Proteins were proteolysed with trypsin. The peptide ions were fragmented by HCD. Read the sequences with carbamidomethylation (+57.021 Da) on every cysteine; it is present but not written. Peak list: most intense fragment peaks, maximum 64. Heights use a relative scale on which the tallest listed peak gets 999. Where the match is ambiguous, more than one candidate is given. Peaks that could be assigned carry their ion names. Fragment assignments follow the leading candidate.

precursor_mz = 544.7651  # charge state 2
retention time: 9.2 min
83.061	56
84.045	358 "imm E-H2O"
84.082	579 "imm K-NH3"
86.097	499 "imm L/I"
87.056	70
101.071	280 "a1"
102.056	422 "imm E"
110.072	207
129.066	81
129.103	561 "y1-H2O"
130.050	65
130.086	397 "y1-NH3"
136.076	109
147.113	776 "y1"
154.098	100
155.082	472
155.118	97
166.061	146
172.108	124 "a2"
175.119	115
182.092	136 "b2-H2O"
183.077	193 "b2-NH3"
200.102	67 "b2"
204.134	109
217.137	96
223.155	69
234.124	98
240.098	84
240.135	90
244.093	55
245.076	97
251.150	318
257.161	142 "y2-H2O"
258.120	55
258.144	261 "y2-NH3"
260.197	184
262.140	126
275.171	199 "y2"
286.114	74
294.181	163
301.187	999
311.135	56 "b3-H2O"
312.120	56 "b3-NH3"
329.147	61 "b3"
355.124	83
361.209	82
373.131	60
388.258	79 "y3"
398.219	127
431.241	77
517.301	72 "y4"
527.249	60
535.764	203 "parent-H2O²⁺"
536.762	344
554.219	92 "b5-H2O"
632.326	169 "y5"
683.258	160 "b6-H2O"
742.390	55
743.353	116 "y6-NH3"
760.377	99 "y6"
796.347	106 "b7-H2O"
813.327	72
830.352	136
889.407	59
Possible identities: {"QAEQDEIQK": 0.99}
Modifications: none
Share of listed intensity explained: 54%
Bonds covered: 7 of 8